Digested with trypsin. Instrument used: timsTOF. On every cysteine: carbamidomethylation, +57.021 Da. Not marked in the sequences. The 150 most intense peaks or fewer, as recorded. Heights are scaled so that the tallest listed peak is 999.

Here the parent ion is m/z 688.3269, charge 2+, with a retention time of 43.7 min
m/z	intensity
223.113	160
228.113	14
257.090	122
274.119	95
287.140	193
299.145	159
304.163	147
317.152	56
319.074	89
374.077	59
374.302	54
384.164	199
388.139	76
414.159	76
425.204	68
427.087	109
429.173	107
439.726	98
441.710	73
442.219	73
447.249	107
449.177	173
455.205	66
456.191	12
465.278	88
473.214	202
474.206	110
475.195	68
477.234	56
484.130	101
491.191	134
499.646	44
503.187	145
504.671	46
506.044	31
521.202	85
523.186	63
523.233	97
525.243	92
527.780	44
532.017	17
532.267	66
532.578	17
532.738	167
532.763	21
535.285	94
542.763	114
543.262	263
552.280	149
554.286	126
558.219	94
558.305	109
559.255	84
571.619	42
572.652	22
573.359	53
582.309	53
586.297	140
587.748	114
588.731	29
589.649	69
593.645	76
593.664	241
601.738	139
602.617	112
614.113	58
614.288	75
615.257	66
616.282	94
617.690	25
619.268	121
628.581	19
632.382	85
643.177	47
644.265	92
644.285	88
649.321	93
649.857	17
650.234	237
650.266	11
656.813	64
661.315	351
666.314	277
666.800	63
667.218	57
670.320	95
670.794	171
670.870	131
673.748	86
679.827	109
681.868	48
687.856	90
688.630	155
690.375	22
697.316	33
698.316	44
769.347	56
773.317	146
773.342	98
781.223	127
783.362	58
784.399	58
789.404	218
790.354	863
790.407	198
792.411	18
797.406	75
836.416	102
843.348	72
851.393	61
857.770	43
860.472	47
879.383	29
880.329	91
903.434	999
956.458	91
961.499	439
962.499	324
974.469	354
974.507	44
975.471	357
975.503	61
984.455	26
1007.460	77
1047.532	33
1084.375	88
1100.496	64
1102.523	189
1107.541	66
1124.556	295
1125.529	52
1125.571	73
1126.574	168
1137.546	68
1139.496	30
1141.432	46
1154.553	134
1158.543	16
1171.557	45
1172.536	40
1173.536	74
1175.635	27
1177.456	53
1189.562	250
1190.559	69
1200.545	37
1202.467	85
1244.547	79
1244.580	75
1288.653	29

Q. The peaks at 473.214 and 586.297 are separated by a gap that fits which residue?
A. Here the gap is 113.083, a match for leucine or isoleucine (L/I) with its residue mass of 113.084.

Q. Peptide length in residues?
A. The peptide has 11 residues.

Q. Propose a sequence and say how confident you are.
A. WSQALEEVEER
P(correct): 0.99

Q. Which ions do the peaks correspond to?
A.
304.163 → y2
532.267 → y4
661.315 → y5
790.354 → y6
903.434 → y7
974.469 → y8
1102.523 → y9
1189.562 → y10
274.119 → b2
473.214 → b4
586.297 → b5
287.140 → y2-NH3
644.285 → y5-NH3
773.342 → y6-NH3
956.458 → y8-H2O
542.763 → y9-H2O++
543.262 → y9-NH3++
1171.557 → y10-H2O
1172.536 → y10-NH3
384.164 → b3-H2O
455.205 → b4-H2O
456.191 → b4-NH3
697.316 → b6-H2O
698.316 → b6-NH3
558.305 → a5
679.827 → p-NH3++
975.471 → y8 iso1
1190.559 → y10 iso1

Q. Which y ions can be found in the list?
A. y2, y4, y5, y6, y7, y8, y9 and y10.

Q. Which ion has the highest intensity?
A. The signal at m/z 903.434 corresponds to y7, namely the last 7 residues (LEEVEER), charge 1+.

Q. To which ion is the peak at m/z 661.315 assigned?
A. That peak, m/z 661.315, is y5: the last 5 residues (EVEER), charge 1+.